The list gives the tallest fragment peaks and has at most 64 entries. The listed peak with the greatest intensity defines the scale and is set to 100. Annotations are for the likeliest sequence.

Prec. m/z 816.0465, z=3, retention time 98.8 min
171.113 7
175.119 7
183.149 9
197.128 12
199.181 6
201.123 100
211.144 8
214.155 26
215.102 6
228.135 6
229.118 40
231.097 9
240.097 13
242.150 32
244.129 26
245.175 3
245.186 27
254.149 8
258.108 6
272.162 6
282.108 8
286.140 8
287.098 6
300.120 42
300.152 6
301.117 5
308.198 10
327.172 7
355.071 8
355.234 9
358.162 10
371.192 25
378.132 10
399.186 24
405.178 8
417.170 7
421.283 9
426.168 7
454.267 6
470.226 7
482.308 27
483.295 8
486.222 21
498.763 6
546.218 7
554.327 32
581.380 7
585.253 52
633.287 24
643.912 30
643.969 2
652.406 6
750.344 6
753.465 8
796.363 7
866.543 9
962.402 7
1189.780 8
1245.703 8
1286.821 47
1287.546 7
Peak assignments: 245.186 is y2 +LL, 229.118 is b2 +DI, 358.162 is b3 +E, 486.222 is b4 +Q, 633.287 is b5 +F, 796.363 is b6 +Y, 201.123 is a2, 282.108 is int PSD-H2O, 286.140 is int DVA, 300.120 is int PSD, 371.192 is int IEQ, 378.132 is int TEM(+15.99), 399.186 is int PSDV, 405.178 is int EQF, 470.226 is int PSDVA, 585.253 is int PSDVAD
Possible sequences:
1. DIEQFYTTEITEM(+15.99)PSDVADLL [90%]
Monoisotopic mass: 2445.1145 Da | Precursor error: +1.3 ppm | Cleavages seen: 6 of 20 | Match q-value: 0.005 | From protein: RNA helicase (PTTT1_LOCUS44432, A0A8J9X627) | Location: 305-325 | Observed mass: 2445.118 Da | Residues the ladder does not order: D1-I2, T7-D19

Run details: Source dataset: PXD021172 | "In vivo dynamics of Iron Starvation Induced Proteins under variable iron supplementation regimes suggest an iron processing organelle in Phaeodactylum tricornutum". organism=Phaeodactylum tricornutum. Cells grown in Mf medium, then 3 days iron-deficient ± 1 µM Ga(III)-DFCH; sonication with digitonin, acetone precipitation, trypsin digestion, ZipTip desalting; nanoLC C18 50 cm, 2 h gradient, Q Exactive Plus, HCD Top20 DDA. Recorded for this sample: material: cells. Proteolysis: trypsin. Instrument = Q Exactive Plus.